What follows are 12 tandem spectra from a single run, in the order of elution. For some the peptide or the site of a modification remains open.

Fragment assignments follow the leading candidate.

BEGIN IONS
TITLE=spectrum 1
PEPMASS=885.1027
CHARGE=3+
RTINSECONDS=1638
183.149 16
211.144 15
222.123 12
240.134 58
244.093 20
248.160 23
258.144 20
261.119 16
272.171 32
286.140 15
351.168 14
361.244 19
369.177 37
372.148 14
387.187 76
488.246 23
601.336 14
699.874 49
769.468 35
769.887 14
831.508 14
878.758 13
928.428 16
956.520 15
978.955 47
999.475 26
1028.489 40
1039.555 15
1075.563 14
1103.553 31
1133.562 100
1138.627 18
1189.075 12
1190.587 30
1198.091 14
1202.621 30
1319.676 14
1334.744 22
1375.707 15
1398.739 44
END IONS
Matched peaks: no assignments
Best candidate: none found
Neutral mass: 2652.286 Da

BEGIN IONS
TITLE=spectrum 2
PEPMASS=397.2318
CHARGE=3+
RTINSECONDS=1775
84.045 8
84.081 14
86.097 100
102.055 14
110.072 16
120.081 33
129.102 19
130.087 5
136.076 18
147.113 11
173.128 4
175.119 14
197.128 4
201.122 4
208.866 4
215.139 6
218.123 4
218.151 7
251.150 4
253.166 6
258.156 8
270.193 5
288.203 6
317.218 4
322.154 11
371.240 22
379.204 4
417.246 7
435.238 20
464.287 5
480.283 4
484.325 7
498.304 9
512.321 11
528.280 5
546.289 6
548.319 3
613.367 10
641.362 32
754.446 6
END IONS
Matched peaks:
y1 175.119
y2 322.154
y3 435.238
y3^2 218.123
y4 548.319
b2 270.193
b4 512.321
b5 641.362
b6 754.446
y2-64 258.156
y3-64 371.240
b2-17 253.166
a4 484.325
a5 613.367
int(RLEE) 528.280
imm. E-18 84.045
imm. L/I 86.097
imm. E 102.055
Best candidate: IRLEEIIM[+15.9949]R as its M+1 isotope [probable, 90%]
Cleavages seen: 6 of 8; Neutral mass: 1188.674 Da (M+1 peak); Order not fixed by the main ion series: I1-R2, L3-E4

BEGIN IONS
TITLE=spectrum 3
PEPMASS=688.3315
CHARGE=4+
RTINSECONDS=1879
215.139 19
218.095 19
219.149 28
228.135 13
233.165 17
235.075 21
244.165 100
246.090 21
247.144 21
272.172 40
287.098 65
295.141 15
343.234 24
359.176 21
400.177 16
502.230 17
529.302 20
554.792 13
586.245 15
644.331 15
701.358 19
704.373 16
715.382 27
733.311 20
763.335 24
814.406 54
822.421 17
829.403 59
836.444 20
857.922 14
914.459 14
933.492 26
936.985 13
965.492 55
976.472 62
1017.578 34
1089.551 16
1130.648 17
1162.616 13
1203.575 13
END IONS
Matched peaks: no assignments
Best candidate: unassigned
Neutral mass: 2749.297 Da

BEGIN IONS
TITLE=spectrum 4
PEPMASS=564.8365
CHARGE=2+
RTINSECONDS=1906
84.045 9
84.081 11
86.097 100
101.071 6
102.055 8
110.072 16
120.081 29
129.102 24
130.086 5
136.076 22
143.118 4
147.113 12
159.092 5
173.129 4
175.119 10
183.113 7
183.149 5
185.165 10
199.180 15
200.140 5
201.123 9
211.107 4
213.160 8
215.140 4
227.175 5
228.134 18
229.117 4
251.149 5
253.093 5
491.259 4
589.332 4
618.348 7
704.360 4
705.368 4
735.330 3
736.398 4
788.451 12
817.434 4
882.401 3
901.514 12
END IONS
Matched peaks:
y1 147.113
y5 618.348
y7 788.451
b2 213.160
y1-18 129.102
y1-17 130.086
a2 185.165
imm. E-18 84.045
imm. K-17 84.081
imm. L/I 86.097
imm. Q 101.071
imm. E 102.055
Best candidate: LVQVADKEVK [likely, 65%]; something unlisted [unlikely, 35%]
Neutral mass: 1127.658 Da

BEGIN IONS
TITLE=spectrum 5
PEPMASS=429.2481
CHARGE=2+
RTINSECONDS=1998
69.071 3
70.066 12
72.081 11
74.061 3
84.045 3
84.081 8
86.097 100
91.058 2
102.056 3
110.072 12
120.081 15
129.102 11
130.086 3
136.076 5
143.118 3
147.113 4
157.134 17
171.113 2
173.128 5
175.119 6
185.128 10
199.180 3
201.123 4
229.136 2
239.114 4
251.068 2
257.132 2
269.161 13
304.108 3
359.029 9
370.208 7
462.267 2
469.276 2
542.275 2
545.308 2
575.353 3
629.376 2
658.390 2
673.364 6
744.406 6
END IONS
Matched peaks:
y1 175.119
y4 545.308
y5 673.364
y6 744.406
b2 185.128
a2 157.134
int(QLQ) 370.208
imm. E-18 84.045
imm. L/I 86.097
imm. E 102.056
Best candidate: LAQLQER [possible, 50%]; something unlisted [possible, 50%]
Neutral mass: 856.482 Da

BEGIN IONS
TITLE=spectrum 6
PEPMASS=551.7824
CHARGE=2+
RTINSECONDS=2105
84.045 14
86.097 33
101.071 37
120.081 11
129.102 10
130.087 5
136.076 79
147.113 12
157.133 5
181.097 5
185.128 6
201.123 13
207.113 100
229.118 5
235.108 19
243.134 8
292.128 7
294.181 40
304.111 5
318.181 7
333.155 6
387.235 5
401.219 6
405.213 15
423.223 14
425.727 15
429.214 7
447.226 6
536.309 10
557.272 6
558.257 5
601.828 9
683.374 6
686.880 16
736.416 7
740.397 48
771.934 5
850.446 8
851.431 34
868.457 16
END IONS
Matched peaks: no assignments
Best candidate: unknown
Neutral mass: 1101.550 Da

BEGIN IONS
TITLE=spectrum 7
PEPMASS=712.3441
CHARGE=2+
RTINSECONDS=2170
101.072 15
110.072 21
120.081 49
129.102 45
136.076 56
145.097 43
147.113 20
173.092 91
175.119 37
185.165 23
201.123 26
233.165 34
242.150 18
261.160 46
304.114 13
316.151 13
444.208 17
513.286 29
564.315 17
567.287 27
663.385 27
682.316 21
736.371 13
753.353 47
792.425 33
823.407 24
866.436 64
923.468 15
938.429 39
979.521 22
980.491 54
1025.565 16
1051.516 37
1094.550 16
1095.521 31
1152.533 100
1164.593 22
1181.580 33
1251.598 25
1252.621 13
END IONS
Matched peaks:
y1 175.119
y10 1095.521
y11 1152.533
imm. Y 136.076
Best candidate: TLGGSGVDADNYVR [possible, 50%]; something unlisted [possible, 50%]
Neutral mass: 1422.674 Da
Likely also present: GAISDILADTYQR, charge 2, m/z 711.87; its peaks: b3 242.150, b5 444.208, y4 567.287, y5 682.316, y6 753.353, y7 866.436, y8 979.521, y9 1094.550, y10 1181.580

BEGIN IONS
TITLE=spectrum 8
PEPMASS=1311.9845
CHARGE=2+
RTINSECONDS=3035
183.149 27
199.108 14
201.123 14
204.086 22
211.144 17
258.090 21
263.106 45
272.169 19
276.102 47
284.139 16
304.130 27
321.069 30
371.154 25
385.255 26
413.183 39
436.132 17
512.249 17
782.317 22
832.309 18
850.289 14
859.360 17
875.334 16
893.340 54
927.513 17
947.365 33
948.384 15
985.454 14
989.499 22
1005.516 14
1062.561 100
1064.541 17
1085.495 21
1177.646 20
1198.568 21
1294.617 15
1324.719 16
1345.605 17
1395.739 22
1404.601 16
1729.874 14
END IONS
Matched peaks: no assignments
Best candidate: no peptide assigned
Neutral mass: 2621.954 Da

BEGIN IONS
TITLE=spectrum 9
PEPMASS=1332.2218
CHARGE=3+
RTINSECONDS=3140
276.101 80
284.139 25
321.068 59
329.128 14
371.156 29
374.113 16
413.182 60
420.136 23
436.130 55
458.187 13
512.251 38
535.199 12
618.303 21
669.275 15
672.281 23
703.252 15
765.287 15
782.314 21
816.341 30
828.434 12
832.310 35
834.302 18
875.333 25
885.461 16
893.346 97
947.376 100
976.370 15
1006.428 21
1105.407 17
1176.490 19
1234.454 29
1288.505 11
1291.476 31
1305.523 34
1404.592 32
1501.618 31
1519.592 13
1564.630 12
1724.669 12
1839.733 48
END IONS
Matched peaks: no assignments
Best candidate: no confident match
Neutral mass: 3993.644 Da

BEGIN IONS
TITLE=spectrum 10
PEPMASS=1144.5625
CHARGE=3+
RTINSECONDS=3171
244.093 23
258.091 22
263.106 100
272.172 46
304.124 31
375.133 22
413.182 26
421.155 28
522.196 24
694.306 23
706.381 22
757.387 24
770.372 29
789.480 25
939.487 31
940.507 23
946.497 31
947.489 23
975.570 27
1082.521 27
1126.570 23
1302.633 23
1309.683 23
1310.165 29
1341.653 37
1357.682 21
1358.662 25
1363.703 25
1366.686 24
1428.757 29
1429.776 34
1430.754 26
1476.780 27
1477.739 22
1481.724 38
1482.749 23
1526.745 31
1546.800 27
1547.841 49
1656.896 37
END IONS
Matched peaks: no assignments
Best candidate: none found
Neutral mass: 3430.666 Da

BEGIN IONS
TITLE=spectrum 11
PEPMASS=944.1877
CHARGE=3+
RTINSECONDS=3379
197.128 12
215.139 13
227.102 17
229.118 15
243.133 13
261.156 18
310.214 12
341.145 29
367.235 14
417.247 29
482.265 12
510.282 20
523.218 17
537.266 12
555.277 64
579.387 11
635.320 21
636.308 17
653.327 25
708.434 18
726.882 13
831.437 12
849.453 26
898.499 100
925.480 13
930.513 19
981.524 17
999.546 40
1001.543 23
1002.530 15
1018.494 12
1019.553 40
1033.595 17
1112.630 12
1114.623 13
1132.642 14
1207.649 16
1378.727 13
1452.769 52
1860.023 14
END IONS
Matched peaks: no assignments
Best candidate: unidentified
Neutral mass: 2829.541 Da

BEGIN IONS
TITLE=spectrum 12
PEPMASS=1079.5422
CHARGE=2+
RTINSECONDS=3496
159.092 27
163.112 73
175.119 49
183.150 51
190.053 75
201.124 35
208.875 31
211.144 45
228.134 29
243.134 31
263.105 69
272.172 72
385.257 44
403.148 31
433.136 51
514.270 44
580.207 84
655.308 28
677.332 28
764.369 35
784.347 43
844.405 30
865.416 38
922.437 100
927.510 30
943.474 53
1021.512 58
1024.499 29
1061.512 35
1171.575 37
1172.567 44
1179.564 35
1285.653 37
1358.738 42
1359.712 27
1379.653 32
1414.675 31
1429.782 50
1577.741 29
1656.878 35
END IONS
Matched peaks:
y1 175.119
y2 272.172
y3 385.257
b4 403.148
y8-18 943.474
Best candidate: SDEAVNLAFHIM[+15.9949]NTVDIPR [possible, 55%]; something unlisted [possible, 45%]
Neutral mass: 2157.070 Da

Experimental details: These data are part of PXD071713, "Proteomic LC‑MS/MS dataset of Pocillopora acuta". The sample was sourced from Pocillopora acuta. Sample conditions: material: whole larvae (pool of 10); time: stage 4 settler. Proteins were subjected to digestion with trypsin. Instrument: Q Exactive HF (fragmentation by HCD).